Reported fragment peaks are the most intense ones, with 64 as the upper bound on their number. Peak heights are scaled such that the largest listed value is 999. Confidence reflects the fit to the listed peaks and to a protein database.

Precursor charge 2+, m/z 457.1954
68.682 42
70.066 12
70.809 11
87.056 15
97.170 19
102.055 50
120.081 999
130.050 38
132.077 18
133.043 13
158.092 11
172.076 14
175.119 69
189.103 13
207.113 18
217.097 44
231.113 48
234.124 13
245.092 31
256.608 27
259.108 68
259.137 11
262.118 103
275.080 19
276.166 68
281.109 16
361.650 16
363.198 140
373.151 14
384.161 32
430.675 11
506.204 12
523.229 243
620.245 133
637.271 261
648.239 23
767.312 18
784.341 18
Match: (+42.01)-SFNC(+57.02)STR (very high, 99%)
Modified residues: acetylation on the N-terminus and carbamidomethylation on C4
Monoisotopic mass: 912.3760 Da
Explained intensity: 86%
Cleavages seen: 6 of 6
Organism: Homo sapiens
Peak annotations: 87.056 -> Imm-N; 102.055 -> a1; 120.081 -> Imm-F; 130.050 -> b1; 133.043 -> Imm-C(cam); 158.092 -> y1-NH3; 175.119 -> y1; 259.108 -> b2-H2O; 259.137 -> y2-NH3; 262.118 -> y4^2+; 275.080 -> int NC(+57.02); 276.166 -> y2; 363.198 -> y3; 373.151 -> b3-H2O; 384.161 -> y6-NH3^2+; 506.204 -> y4-NH3; 523.229 -> y4; 620.245 -> y5-NH3; 637.271 -> y5; 767.312 -> y6-NH3; 784.341 -> y6

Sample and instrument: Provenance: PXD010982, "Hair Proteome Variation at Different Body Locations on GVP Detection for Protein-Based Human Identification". The analysed material came from Homo sapiens. Conditions of this sample: material: hair. Digest: trypsin. Instrument used: Q Exactive. Fragmentation used: HCD.